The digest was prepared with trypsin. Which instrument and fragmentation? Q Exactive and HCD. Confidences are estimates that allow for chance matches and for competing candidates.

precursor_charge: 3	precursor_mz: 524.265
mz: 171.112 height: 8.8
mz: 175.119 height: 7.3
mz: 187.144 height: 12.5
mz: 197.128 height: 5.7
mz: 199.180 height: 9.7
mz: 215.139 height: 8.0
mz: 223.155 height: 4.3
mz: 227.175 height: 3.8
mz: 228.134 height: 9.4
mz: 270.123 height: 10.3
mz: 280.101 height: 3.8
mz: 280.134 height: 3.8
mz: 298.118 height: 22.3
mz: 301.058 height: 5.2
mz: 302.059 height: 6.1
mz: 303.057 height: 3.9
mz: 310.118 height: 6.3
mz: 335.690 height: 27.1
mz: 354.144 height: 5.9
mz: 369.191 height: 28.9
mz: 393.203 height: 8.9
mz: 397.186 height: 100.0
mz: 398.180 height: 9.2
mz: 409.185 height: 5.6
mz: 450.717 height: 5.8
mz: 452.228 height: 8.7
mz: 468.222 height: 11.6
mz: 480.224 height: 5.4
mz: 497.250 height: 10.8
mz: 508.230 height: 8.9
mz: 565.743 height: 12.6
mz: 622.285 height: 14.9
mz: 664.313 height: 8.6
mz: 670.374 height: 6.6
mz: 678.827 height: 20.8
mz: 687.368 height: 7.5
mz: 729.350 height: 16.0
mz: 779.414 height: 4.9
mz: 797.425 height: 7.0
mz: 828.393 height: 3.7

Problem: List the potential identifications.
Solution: ITLIDDDDGPGGARR [0.99]

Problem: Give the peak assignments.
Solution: y(1) = 175.119, a(2) = 187.144, b(2)-H2O = 197.128, b(2) = 215.139, y(7)²⁺ = 335.690, y(8)²⁺ = 393.203, y(9)²⁺ = 450.717, y(10)²⁺ = 508.230, y(11)²⁺ = 565.743, y(12)²⁺ = 622.285, y(7) = 670.374, y(13)²⁺ = 678.827, y(14)²⁺ = 729.350

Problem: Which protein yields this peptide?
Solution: Argonaute 1a (AGO1A, A0A7M1C899), residues 276 to 290; it is shared, with other genes numbering 5.

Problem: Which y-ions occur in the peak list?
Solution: y1, y7, y8, y9, y10, y11, y12, y13 and y14.